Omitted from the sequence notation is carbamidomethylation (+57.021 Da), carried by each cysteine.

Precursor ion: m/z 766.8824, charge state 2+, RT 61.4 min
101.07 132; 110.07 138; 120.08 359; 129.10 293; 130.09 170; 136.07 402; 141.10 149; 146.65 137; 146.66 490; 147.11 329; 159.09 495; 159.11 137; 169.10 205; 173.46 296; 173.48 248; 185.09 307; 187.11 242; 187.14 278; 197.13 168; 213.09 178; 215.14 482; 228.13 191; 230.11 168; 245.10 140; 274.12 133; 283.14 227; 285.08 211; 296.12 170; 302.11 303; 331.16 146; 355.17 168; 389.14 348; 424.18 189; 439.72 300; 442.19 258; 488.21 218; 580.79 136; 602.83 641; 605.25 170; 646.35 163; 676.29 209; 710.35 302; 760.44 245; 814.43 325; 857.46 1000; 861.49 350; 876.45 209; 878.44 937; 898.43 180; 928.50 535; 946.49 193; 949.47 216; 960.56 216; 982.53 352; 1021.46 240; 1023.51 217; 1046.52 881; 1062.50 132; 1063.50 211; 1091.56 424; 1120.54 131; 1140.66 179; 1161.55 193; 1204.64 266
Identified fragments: 147.11 [y1], 857.46 [y8], 928.50 [y9], 1091.56 [y10], 213.09 [b2], 442.19 [b4], 605.25 [b5], 676.29 [b6], 129.10 [y1-H2O], 130.09 [y1-NH3], 296.12 [b3-H2O], 424.18 [b4-H2O], 185.09 [a2], 101.07 [imm Q], 136.07 [imm Y]
Candidate: DPTQYAPGDQISLK (strong, 90%)
Mods: none
Mass error: -1.0 ppm
Backbone bonds with an ion: 5 of 13
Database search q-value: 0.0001
Protein: Complement C3-like protein (ROHU_021248, A0A498MZG2)
Protein positions: 473-486
Organism: Labeo rohita
Precursor neutral mass: 1531.750 Da
Residues whose order the peaks leave open: D1-P2, T3-Q4, P7-L13
Further peaks fit a co-eluting peptide: VSWDPAPAPVM[Oxidation]GYK, 2+, precursor 767.38. Ions: 187.11 [b2], 488.21 [b4], 710.35 [y6], 878.44 [y8], 949.47 [y9], 1046.52 [y10], 1161.55 [y11]

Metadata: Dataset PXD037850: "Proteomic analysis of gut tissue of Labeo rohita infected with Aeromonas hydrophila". Sampled organism(s): Labeo rohita. Sample details: material: intestine tissue; treatment: vehicle (PBS injection); time: 48 hours post infection. Proteins were proteolysed with trypsin. Fragmentation: HCD; instrument: Orbitrap Fusion.